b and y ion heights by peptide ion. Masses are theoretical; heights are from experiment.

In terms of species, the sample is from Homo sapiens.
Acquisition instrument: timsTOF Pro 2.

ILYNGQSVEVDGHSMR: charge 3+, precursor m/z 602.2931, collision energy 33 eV
393.191 534 y3
465.709 805 y8^2
587.272 506 y5
622.788 867 y11^2
651.299 721 y12^2
702.299 999 y6
708.320 506 y13^2
801.367 513 y7
930.410 992 y8
1029.478 652 y9
1116.510 333 y10
1244.569 173 y11
1301.590 506 y12

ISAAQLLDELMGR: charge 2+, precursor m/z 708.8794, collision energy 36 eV
343.198 649 b4
471.256 766 b5
476.265 100 y4
584.340 158 b6
605.308 999 y5
720.334 599 y6
833.419 575 y7
946.503 458 y8
1074.561 516 y9

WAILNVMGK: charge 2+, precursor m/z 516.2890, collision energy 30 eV
335.175 60 y3
371.208 384 b3
548.286 851 y5
598.335 467 b5
661.370 999 y6
774.454 505 y7
828.444 143 b7
845.491 790 y8

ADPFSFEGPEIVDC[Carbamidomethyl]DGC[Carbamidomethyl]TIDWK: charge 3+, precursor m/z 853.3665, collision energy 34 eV
284.124 705 b3
333.192 711 y2
518.225 305 b5
577.734 401 y9^2
635.247 999 y10^2
665.293 322 b6
794.336 237 b7
851.357 683 b8
854.371 435 y14^2
879.403 485 y7
882.882 694 y15^2
994.430 339 y8
1020.938 615 y17^2
1077.452 231 b10
1154.460 265 y9
1269.487 418 y10
1289.605 265 b12

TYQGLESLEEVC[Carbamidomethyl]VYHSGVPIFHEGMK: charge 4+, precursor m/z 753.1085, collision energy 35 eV
265.118 741 b2
278.153 446 y2
335.175 741 y3
374.676 542 y6^2
393.177 483 b3
450.198 333 b4
464.217 999 y4
479.744 671 y8^2
563.282 435 b5
601.276 784 y5
601.305 924 y11^2
669.835 698 y12^2
692.325 660 b6
748.345 758 y6
779.357 430 b7
800.901 961 y14^2
880.916 628 y15^2
892.441 210 b8
930.450 650 y16^2
958.482 650 y8
994.971 870 y17^2
1059.493 537 y18^2
1114.571 54 y10
1116.035 269 y19^2
1150.526 333 b10
1159.551 494 y20^2
1201.603 242 y11
1224.072 612 y21^2
1280.614 338 y22^2

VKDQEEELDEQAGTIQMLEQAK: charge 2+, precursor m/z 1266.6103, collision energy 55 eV
475.251 699 y4
588.335 583 y5
719.376 999 y6
729.341 858 b6
847.434 318 y7
858.384 424 b7
971.468 186 b8
1086.495 919 b9
1118.587 566 y10
1189.625 628 y11
1414.633 265 b12
1471.655 336 b13

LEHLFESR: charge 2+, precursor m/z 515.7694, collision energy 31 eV
262.151 171 y2
391.194 107 y3
493.277 379 b4
538.262 704 y4
640.345 107 b5
651.346 999 y5
788.405 488 y6
917.448 93 y7

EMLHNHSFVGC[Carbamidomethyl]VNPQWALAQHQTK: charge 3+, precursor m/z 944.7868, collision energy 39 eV
448.751 999 y8^2
511.233 525 b4
625.276 559 b5
641.337 228 y5
654.346 377 y11^2
706.316 542 b12^2
763.337 508 b13^2
825.458 599 y7
896.495 257 y8
996.436 605 b8
1004.451 542 b17^2
1104.542 805 y19^2
1152.526 285 b10
1293.100 548 b22^2
1307.686 679 y11

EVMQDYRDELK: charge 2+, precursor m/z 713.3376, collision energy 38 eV
389.239 417 y3
660.367 289 y5
823.431 999 y6
938.458 449 y7
1037.436 523 b8
1066.516 566 y8
1197.557 267 y9
1279.562 123 b10

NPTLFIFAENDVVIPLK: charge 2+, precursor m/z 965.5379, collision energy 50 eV
212.103 471 b2
260.197 219 y2
313.151 475 b3
357.250 382 y3
426.235 491 b4
470.334 816 y4
569.402 394 y5
573.303 999 b5
668.471 89 y6
686.387 593 b6
783.497 357 y7
833.456 305 b7
897.540 191 y8
904.493 276 b8
1026.583 231 y9
1097.620 300 y10
1244.688 646 y11
1357.773 203 y12
1504.841 276 y13
1573.826 158 b14